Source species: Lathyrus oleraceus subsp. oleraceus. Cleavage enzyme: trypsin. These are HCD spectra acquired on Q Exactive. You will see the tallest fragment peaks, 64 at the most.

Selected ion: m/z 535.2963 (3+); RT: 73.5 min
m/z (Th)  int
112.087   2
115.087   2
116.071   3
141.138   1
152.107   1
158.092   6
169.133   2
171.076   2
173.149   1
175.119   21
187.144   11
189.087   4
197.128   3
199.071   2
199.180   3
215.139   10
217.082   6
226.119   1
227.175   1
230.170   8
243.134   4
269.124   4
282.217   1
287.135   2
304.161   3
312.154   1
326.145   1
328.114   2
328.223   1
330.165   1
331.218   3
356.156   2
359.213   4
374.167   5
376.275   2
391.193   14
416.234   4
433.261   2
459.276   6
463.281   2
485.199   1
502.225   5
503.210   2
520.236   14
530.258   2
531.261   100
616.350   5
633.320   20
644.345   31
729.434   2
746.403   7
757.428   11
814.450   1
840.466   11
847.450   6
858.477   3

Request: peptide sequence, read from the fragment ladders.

The precursor is at m/z 535.2963, its charge is 3+, and its neutral mass is 1602.867 Da.

The y series is read from the C-terminus and starts from water plus a proton (19.018):
y1 175.119: +156.101 = R
y2 304.161: +129.042 = E
y3 391.193: +87.032 = S
y4 520.236: +129.043 = E
y5 633.320: +113.084 = L/I
y6 746.403: +113.083 = L/I
y7 847.450: +101.047 = T
Spacing between the final y ion and MH+: 756.42 = a stretch that the mass alone does not identify

Stepping through the b ions from the N-terminus, beginning from a proton (1.007):
b1 359.213: +358.206 = E with the terminal +229.16
b2 416.234: +57.021 = G
b3 531.261: +115.027 = D
b4 644.345: +113.084 = L/I
b5 757.428: +113.083 = L/I
b6 858.477: +101.049 = T

[TMT6plex]-EGDILTLLESER, calculated mass 1602.867 Da, is the peptide that was matched. These steps cannot tell L from I.

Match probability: 0.99
Fragment ions:
mz,ion
175.119,y(1)+
304.161,y(2)+
391.193,y(3)+
520.236,y(4)+
633.320,y(5)+
746.403,y(6)+
847.450,y(7)+
359.213,b(1)+
416.234,b(2)+
531.261,b(3)+
644.345,b(4)+
757.428,b(5)+
858.477,b(6)+
158.092,y(1)-NH3+
287.135,y(2)-NH3+
374.167,y(3)-NH3+
502.225,y(4)-H2O+
503.210,y(4)-NH3+
840.466,b(6)-H2O+
331.218,a(1)+
616.350,a(4)+
729.434,a(5)+
187.144,internal LT-CO
189.087,internal ES-CO
197.128,internal LT-H2O
199.071,internal ES-H2O
199.180,internal IL-CO
215.139,internal LT
217.082,internal ES
227.175,internal IL
243.134,internal LE
312.154,internal LES-H2O
328.223,internal ILT
330.165,internal LES
112.087,Imm-R-NH3
230.170,intact tag